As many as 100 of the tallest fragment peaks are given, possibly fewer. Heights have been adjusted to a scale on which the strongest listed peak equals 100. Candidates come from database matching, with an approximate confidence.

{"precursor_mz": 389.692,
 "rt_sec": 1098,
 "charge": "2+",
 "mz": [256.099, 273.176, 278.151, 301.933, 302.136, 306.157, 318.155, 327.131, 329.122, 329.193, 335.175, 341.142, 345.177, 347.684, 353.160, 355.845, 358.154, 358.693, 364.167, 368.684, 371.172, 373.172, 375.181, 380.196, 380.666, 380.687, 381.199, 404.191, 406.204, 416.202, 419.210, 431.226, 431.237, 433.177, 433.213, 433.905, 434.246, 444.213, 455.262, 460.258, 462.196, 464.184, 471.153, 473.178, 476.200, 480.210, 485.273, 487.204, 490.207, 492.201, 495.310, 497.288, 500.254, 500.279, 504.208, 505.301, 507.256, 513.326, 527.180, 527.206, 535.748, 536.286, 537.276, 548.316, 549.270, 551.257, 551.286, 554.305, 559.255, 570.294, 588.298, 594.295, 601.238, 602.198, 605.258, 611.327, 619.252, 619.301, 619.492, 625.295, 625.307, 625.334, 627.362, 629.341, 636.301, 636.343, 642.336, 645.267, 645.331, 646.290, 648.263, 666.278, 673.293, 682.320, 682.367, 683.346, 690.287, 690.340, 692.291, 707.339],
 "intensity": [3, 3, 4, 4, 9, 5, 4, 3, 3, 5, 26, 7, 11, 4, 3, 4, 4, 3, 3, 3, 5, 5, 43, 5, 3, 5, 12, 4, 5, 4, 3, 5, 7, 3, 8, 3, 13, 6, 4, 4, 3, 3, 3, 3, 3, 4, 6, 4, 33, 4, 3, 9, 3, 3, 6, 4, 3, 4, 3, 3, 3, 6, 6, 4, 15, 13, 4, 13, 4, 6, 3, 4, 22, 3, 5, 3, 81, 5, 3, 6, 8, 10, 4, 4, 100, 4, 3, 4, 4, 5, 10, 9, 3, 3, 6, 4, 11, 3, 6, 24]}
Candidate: AASDVMGK 99%
Mods: none; Molecular formula: C31H55N9O12S; Calculated mass: 777.3691 Da; Share of listed intensity explained: 26%; Bond coverage: 5 of 7; Order not fixed by the main ion series: M6-K8
Ions assigned: y6 = 636.301 | y3 = 335.175 | y7 = 707.339 | y5 = 549.270 | y4 = 434.246 | SDV internal = 302.136 | b5 = 444.213 | parent-H2O^2+ = 380.687 | ASDV internal = 373.172 | SDVM internal = 433.177 | b4-H2O = 327.131

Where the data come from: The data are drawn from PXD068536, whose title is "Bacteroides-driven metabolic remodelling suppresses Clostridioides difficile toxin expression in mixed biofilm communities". The sample was prepared from Phocaeicola dorei CL02T00C15. The study asks how Bacteroides species change Clostridioides difficile toxin expression in mixed biofilms. Proteomics compares Phocaeicola (Bacteroides) dorei biofilms grown alone with biofilms co-cultured with C. difficile, three biological replicates each. Proteolysis: trypsin. These spectra were measured on timsTOF Pro.